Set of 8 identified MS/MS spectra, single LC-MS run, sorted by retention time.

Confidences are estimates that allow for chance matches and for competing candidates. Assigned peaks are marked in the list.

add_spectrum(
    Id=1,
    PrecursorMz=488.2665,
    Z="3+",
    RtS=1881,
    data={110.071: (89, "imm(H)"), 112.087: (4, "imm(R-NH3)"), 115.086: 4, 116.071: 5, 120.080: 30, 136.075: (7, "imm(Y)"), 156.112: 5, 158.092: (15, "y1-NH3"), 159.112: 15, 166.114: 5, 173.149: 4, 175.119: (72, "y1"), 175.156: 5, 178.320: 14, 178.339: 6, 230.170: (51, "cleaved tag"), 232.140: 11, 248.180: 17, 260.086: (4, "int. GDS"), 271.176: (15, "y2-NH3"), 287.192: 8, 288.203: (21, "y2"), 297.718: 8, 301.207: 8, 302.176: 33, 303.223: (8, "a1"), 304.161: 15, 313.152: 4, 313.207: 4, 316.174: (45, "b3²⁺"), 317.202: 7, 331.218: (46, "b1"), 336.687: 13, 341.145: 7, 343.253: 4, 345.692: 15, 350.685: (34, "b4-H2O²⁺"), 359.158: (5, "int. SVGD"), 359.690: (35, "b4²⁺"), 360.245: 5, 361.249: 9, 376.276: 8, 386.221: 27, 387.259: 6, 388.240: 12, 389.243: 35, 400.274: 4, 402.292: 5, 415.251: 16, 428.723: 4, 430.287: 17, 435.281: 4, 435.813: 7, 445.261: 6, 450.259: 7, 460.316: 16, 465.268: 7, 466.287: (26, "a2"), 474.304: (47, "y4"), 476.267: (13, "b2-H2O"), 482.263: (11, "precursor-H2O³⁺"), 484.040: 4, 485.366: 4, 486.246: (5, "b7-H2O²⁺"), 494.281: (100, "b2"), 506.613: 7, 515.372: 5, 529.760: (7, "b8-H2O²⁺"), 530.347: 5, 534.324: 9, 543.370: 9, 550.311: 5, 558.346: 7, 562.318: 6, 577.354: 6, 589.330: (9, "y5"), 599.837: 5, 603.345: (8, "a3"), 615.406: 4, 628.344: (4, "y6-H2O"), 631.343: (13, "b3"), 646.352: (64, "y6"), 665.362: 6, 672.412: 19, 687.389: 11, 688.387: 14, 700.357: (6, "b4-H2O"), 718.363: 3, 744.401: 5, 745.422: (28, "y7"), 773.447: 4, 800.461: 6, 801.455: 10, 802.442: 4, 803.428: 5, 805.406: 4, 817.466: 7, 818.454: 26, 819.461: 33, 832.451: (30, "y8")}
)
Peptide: [+229.1629]-TYHSVGDSVLR [0.99]
Precursor error: -0.1 ppm | Organism: Homo sapiens

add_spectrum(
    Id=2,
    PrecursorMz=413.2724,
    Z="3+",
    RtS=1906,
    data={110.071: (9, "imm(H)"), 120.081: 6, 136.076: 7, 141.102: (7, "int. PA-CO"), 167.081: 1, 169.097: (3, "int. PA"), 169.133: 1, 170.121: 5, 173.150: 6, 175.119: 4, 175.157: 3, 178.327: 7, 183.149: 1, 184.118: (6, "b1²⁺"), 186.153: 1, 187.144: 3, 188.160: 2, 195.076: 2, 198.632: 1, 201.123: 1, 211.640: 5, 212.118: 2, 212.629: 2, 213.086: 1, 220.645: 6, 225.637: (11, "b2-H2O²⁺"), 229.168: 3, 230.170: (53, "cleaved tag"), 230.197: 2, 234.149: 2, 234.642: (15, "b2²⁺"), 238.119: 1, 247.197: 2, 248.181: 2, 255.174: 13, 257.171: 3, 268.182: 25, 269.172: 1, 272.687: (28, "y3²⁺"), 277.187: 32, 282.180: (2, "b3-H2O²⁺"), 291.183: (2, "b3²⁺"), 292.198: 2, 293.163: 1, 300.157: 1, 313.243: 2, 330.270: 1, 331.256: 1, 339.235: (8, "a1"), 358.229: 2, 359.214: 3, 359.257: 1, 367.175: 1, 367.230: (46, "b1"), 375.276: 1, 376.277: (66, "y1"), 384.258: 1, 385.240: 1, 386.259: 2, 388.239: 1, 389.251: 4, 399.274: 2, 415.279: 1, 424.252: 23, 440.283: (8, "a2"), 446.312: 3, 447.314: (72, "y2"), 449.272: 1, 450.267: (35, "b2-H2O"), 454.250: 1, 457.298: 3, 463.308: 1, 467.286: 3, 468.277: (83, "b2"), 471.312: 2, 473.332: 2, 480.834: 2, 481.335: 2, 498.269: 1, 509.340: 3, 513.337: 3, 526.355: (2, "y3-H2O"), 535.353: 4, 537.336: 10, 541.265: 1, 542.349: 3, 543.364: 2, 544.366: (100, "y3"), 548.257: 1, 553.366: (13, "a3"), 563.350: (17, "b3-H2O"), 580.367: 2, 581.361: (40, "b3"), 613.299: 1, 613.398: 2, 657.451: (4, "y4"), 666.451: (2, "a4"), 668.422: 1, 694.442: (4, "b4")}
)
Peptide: [+229.1629]-HTIIPAK[+229.1629] [0.99]
Precursor error: -0.5 ppm | Organism: Homo sapiens

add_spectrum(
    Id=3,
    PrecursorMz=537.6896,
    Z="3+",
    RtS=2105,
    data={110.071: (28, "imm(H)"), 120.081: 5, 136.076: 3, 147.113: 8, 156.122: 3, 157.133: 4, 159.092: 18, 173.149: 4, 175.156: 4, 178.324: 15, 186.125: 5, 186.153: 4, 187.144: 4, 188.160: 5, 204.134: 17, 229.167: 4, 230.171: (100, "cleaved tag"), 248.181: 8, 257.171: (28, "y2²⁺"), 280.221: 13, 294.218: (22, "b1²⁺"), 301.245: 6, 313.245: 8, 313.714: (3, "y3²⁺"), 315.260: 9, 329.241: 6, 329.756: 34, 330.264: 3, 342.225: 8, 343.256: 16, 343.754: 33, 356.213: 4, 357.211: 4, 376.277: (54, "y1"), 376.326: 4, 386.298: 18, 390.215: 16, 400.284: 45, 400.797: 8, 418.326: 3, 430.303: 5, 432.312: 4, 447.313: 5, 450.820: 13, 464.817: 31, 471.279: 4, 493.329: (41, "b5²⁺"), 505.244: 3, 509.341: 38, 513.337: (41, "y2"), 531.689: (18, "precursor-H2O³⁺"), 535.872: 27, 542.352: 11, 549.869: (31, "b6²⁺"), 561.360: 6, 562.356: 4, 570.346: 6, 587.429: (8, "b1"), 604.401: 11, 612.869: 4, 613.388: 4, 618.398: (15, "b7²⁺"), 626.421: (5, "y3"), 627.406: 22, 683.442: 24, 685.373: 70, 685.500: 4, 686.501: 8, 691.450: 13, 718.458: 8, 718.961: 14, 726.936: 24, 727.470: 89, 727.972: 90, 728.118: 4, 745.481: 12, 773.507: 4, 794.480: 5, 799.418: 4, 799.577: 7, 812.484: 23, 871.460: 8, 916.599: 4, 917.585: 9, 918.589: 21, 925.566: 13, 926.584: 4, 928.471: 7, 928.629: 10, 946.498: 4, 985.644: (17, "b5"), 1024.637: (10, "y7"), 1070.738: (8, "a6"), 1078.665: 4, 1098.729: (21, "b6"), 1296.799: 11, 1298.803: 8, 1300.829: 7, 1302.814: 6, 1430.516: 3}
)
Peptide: [+229.1629]-K[+229.1629]TPTVIHK[+229.1629] [0.85]
Precursor error: -1.1 ppm | Organism: Homo sapiens

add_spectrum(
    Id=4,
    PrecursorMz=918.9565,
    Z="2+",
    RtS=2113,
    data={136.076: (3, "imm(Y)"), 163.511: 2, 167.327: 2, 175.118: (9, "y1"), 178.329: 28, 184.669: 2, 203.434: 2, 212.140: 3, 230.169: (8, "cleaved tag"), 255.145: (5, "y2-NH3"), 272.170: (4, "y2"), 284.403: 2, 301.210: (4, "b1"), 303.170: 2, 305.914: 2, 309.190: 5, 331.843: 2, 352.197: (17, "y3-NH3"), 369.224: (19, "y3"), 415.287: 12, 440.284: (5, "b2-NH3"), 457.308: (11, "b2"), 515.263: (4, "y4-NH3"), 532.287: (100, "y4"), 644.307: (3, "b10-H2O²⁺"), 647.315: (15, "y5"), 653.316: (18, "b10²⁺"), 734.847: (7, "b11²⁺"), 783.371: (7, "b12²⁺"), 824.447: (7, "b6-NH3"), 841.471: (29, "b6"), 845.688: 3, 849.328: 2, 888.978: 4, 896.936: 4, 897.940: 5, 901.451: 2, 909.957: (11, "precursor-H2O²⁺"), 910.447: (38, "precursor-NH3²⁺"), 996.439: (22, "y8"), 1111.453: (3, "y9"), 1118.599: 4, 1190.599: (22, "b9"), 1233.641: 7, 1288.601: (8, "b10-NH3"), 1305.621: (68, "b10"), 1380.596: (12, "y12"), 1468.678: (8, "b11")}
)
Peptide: [+229.1629]-ARPATDSFDDYPPR [0.99]
Precursor error: -1.1 ppm | Organism: Homo sapiens

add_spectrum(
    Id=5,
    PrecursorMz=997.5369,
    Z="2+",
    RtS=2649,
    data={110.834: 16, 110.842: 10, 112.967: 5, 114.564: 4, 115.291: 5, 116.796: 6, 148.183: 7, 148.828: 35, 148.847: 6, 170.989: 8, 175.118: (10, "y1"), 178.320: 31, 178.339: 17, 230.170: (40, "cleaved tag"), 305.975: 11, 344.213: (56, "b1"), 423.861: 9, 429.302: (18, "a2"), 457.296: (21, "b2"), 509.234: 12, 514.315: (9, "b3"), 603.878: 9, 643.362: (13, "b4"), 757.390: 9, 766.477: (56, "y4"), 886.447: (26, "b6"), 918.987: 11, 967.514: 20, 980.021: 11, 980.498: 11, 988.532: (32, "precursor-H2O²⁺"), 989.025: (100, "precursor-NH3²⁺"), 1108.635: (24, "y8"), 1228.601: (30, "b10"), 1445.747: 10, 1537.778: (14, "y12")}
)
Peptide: [+229.1629]-NIGENEGGIDK[+229.1629]FSR [0.99]
Precursor error: -2.1 ppm | Organism: Homo sapiens

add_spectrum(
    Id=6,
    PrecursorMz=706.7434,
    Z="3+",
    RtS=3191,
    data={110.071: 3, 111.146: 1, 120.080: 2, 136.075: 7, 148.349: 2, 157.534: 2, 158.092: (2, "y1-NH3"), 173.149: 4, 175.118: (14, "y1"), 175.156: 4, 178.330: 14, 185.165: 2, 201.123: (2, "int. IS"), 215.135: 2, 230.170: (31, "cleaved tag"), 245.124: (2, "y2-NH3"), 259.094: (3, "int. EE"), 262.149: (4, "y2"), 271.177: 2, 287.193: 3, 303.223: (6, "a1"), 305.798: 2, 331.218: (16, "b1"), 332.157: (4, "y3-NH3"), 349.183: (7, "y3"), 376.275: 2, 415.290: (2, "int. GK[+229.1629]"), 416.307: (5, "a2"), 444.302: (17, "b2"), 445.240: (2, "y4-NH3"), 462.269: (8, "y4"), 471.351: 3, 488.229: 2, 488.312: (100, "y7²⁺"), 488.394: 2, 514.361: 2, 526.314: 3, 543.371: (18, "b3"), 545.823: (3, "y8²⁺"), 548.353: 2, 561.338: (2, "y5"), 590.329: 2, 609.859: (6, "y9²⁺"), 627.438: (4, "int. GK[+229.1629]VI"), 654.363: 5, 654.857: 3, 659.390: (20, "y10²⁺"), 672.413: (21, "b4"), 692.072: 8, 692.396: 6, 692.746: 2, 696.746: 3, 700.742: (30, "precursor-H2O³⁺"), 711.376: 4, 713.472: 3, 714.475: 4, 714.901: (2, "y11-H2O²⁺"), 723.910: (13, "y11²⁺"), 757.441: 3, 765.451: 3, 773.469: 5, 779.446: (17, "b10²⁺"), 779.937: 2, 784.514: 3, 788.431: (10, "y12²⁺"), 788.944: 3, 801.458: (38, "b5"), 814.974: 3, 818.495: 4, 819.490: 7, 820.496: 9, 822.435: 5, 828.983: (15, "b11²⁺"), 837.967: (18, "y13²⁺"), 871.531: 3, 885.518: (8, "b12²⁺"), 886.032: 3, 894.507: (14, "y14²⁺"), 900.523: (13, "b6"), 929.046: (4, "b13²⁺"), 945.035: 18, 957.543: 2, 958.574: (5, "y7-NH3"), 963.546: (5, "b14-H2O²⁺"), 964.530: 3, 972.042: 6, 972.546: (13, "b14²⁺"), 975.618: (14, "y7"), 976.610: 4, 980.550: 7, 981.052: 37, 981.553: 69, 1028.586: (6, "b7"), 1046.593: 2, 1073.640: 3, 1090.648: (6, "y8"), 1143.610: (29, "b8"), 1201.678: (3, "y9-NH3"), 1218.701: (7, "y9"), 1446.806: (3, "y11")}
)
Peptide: [+229.1629]-TIVEEVQDGK[+229.1629]VISSR [0.99]
Precursor error: -0.7 ppm | Organism: Homo sapiens

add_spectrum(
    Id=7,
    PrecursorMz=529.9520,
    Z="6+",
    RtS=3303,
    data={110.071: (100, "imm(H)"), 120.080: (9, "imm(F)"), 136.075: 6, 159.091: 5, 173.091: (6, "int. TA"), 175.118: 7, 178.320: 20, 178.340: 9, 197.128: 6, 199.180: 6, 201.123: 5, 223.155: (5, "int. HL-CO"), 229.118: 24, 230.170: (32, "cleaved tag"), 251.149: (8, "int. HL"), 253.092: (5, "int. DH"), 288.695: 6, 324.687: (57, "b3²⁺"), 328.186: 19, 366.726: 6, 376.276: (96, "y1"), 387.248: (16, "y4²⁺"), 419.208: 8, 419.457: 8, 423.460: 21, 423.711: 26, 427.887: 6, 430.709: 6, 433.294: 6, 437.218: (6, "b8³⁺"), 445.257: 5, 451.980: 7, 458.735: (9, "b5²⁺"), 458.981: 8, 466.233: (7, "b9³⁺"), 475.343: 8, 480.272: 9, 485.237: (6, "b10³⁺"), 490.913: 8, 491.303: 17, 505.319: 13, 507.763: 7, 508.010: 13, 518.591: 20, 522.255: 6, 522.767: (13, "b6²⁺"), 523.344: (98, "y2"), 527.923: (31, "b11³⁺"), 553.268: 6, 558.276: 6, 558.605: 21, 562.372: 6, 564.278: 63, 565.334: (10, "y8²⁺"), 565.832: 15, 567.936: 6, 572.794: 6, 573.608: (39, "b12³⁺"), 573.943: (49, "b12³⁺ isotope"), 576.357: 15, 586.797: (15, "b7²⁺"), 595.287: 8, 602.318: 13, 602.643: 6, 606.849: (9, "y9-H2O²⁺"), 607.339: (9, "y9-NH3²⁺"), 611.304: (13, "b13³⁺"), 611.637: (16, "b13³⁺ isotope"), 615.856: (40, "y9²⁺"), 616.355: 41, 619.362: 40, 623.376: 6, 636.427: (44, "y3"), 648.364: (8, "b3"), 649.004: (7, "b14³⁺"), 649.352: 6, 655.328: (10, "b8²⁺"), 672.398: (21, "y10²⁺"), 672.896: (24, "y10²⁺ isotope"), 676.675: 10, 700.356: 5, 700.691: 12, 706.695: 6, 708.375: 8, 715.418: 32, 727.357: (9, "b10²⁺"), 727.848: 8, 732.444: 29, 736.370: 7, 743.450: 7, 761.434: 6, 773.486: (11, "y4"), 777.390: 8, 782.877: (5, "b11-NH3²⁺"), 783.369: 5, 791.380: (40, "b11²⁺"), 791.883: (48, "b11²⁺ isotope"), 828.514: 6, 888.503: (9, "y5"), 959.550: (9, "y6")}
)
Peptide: [+229.1629]-RFDHMQQHSGQHLITAVADHLFK[+229.1629] [0.99]
Precursor error: -0.9 ppm | Organism: Homo sapiens
Likely interfering peptide: [+229.1629]-VTADVINAAEK[+229.1629], 3+, precursor 530.32. Ions: 505.319 -> y2, 576.357 -> y3, 616.355 -> b4, 715.418 -> b5, 761.434 -> y5

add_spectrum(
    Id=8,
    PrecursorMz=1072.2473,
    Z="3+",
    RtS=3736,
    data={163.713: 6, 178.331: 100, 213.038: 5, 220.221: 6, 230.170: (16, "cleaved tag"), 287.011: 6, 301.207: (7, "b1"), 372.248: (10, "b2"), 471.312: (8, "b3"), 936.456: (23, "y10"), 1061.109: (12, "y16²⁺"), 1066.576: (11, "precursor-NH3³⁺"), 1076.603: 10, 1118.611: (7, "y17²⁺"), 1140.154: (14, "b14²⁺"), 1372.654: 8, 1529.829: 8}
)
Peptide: [+229.1629]-AAVMVYDDANK[+229.1629]K[+229.1629]WVPAGGSTGFSR [0.90]
Precursor error: -0.4 ppm | Organism: Homo sapiens

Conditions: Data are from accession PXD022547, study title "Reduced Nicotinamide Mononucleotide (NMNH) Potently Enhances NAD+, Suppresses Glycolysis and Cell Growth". Species: Homo sapiens. Recorded for this sample: material: cultured cells. Enzyme used for proteolysis: trypsin. Fragment spectra were generated by HCD and measured on Orbitrap Fusion Lumos.